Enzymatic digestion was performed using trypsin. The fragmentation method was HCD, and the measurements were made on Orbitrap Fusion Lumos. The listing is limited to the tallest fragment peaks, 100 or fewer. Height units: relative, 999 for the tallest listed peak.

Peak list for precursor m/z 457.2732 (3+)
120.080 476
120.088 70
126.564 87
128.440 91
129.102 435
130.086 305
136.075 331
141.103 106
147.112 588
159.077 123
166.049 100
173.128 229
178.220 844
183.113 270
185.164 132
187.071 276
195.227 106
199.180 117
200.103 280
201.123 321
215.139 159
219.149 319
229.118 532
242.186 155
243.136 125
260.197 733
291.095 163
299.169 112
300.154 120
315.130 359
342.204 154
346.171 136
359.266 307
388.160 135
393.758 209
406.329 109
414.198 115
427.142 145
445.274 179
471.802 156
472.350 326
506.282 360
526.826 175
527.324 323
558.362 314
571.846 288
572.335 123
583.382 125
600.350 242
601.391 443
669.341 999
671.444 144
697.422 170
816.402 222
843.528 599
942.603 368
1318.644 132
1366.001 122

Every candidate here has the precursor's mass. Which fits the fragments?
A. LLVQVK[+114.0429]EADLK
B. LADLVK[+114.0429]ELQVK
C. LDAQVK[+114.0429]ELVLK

Best fit: C
Matched b and y fragment ions: 2 for A, 2 for B and 11 for C.

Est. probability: 0.99
Peak identities: 147.112 is y1, 260.197 is y2, 359.266 is y3, 472.350 is y4, 601.391 is y5, 843.528 is y6, 942.603 is y7, 471.802 is y7^2, 229.118 is b2, 300.154 is b3, 506.282 is b8^2, 129.102 is y1-18, 130.086 is y1-17, 242.186 is y2-18, 583.382 is y5-18, 526.826 is y8-18^2, 201.123 is a2, 299.169 is int AQV, 315.130 is int DAQ, 342.204 is int ELV, 414.198 is int DAQV